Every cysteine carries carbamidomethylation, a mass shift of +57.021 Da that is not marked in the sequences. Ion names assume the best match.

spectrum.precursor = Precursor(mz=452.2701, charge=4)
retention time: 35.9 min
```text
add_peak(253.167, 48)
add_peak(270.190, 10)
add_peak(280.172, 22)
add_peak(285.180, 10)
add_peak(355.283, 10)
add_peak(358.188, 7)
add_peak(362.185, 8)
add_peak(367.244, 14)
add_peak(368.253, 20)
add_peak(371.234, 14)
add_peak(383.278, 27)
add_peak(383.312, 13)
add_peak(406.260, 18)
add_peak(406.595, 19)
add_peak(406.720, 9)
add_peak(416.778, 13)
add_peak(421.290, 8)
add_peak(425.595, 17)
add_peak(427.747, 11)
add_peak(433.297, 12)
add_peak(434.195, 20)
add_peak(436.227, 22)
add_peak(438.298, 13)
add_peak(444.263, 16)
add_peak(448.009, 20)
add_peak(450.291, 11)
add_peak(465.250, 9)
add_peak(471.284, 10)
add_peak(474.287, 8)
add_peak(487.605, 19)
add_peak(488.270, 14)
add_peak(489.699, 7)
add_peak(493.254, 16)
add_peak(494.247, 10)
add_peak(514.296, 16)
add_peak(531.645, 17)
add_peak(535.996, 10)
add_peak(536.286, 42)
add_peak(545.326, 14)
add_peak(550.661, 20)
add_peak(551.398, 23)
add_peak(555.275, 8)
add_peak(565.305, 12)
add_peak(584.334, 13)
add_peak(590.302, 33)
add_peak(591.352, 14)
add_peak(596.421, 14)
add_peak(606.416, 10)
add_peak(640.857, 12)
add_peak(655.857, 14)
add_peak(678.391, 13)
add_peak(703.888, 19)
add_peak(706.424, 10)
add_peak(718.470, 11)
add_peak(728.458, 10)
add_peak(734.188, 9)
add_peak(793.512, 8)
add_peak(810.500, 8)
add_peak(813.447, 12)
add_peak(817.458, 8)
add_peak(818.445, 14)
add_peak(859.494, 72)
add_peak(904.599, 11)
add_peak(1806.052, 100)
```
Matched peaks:
b2-NH3	253.167
b2	270.190
a3	355.283
y3-NH3	362.185
internal RLP	367.244
b6++	368.253
b3	383.278
b10+++	406.260
b10+++ iso1	406.595
b7++	416.778
y4	436.227
precursor-NH3++++	448.009
b8++	474.287
y5	493.254
y10++	536.286
internal PVRPD	565.305
y6	590.302
internal PVRPDL	678.391
y13-NH3++	703.888
b6-NH3	718.470
y8	859.494
precursor	1806.052
Call: IRLPVRPDLRPGGFGR
Posterior probability: 0.99
Elemental formula: C81H136N28O19 | Mass error: -1.3 ppm | Bonds covered: 8 of 15 | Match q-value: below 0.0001 | Organism: Caulobacter vibrioides | Stretches of unproven order: I1-R2, P4-R6, L9-R10, G13-R16

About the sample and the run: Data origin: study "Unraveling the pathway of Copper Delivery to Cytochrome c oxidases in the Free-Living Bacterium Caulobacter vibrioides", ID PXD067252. The sample analysed here came from Caulobacter vibrioides NA1000. The digestion used trypsin. Instrument for these spectra: timsTOF Pro.